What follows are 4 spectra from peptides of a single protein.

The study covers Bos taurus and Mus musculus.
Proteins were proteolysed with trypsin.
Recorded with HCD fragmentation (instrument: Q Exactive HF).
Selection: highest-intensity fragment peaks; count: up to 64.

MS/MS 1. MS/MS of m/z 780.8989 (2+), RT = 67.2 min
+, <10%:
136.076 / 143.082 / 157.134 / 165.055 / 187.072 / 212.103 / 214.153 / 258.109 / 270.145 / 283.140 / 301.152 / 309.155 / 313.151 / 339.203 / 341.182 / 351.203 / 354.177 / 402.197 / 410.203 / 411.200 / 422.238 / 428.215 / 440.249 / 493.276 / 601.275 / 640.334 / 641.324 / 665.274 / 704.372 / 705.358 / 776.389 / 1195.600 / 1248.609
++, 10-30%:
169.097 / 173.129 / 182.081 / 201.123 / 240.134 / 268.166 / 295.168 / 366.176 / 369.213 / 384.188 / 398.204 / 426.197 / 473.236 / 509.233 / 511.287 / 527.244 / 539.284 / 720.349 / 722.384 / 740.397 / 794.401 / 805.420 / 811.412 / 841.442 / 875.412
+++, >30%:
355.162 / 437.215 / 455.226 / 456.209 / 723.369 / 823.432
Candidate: AAGTTAPAVTPAADALY, 0.99
Assignments: int(PAAD) at 355.162, b6-H2O at 455.226, b10-H2O at 823.432, int(PAADA) at 426.197, b5-H2O at 384.188, int(APA) at 240.134, int(PAVT) at 369.213, b9-H2O at 722.384, y2 at 295.168, y1 at 182.081, b6 at 473.236, b10 at 841.442, int(PAV) at 268.166, b9 at 740.397, int(PAADAL) at 539.284, y7 at 720.349, int(TAPA) at 341.182, int(TAP) at 270.145, Imm-Y at 136.076, int(AAD) at 258.109, b4-H2O at 283.140, b5 at 402.197, b2 at 143.082, b4 at 301.152, int(APAV) at 339.203, b14 at 1195.600, b8 at 641.324, b15-H2O at 1248.609

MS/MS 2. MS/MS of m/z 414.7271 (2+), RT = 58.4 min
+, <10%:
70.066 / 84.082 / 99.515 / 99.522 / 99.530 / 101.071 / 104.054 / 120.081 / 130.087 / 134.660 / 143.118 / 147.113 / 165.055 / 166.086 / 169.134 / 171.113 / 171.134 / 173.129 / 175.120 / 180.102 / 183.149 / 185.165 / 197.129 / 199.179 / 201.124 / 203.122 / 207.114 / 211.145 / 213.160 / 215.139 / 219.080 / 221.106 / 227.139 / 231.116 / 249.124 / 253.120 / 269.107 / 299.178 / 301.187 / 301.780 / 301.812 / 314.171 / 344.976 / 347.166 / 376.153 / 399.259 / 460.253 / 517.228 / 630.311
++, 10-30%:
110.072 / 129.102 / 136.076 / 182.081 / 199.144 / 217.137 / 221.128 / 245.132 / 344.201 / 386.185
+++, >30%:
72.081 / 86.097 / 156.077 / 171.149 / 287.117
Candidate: VVIMVMH, 0.95
Assignments: Imm-V at 72.081, a2 at 171.149, y1 at 156.077, y2 at 287.117, Imm-L/I at 86.097, b2 at 199.144, int(IM) at 245.132, int(VIM) at 344.201, Imm-H at 110.072, int(IM-CO) at 217.137, y3 at 386.185, y4 at 517.228, int(VI-CO) at 185.165, y2-H2O at 269.107, int(VI) at 213.160, int(MV) at 231.116, int(MV-CO) at 203.122, y5 at 630.311, Imm-M at 104.054

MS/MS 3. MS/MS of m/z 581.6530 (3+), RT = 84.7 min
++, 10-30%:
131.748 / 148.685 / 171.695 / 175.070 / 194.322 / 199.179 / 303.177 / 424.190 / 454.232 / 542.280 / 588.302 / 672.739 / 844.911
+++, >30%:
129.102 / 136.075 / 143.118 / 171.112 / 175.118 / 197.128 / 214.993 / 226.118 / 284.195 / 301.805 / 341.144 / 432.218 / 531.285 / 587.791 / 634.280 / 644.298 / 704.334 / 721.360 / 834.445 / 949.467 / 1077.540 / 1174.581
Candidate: VALITAPQDLW(kyn)VEAGR, 0.90
Assignments: y5 at 531.285, b2 at 171.112, y6 at 721.360, int(PQD) at 341.144, y4 at 432.218, int(PQ) at 226.118, y8 at 949.467, y10 at 1174.581, y7 at 834.445, a2 at 143.118, y6-NH3 at 704.334, b3 at 284.195, y1 at 175.118, y9 at 1077.540, int(PQDLW(kyn)) at 644.298, y10++ at 587.791, y3 at 303.177

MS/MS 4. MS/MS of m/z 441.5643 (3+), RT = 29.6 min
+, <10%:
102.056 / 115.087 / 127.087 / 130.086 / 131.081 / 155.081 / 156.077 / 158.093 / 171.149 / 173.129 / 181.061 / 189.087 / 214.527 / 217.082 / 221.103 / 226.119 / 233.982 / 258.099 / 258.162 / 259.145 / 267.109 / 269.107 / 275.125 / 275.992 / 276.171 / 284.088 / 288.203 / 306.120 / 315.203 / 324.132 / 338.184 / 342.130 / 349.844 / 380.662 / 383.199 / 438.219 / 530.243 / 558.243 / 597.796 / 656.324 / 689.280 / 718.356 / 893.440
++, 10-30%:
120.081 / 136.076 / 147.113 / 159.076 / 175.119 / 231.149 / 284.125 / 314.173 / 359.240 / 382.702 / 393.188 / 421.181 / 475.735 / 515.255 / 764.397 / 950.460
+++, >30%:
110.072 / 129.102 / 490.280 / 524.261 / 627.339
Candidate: KFPGEHHMAIR, 0.99
Assignments: y9++ at 524.261, Imm-H at 110.072, y5 at 627.339, y4 at 490.280, y1 at 175.119, Imm-F at 120.081, y6++ at 382.702, y8++ at 475.735, y5++ at 314.173, y6 at 764.397, y8 at 950.460, y3 at 359.240, int(PGE) at 284.125, y9-H2O++ at 515.255, int(PGEH) at 421.181, int(PG) at 155.081, int(HH) at 275.125, int(GEH) at 324.132, b2 at 276.171, int(EH) at 267.109, b2-H2O at 258.162, y2 at 288.203, y7 at 893.440, y7-H2O++ at 438.219, int(HM) at 269.107, int(GEH-H2O) at 306.120, int(PGEHH) at 558.243, y1-NH3 at 158.093, b2-NH3 at 259.145, Imm-E at 102.056, int(PGEHHM) at 689.280, int(PG-CO) at 127.087, y10++ at 597.796, y9+++ at 349.844

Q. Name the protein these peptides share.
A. Retinal guanylyl cyclase 1 (Gucy2e, P52785, Mus musculus).

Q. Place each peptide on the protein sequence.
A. AAGTTAPAVTPAADALY (160-176), VALITAPQDLWVEAGR (187-202), VVIMVMH (244-250), KFPGEHHMAIR (567-577).

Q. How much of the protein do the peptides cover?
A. The covered part amounts to 51 of 1108 residues (5%).